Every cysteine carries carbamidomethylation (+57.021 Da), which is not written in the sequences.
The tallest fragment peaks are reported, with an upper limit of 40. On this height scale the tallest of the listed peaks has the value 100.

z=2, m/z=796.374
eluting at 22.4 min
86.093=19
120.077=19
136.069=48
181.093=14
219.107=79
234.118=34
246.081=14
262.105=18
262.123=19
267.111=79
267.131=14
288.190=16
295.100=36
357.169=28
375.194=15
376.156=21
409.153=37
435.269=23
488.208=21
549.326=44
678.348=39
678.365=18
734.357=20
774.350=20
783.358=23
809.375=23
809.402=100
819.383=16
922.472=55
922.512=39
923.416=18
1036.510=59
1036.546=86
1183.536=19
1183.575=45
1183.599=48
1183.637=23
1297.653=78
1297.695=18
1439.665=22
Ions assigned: 435.269 y3 +FRL, 678.365 y5 +EN, 809.402 y6 +M, 922.472 y7 +L, 1036.510 y8 +N, 1183.599 y9 +F, 1297.653 y10 +N, 409.153 b3 +YMN, 783.358 b6 +FNL
Peptide call: YMNFNLMENFRL (prob. 0.99)
PTMs: none
Formula: C72H106N18O19S2
Theoretical neutral mass: 1590.7323 Da
Matched intensity: 32%
Bonds covered: 7 of 11
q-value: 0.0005
Observed mass: 1590.733 Da
Stretches of unproven order: Y1-M2, E8-N9, F10-L12

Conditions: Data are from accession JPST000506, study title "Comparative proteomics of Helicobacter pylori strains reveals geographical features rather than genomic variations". The sample: organism: Helicobacter pylori. Proteins were cut into peptides with trypsin.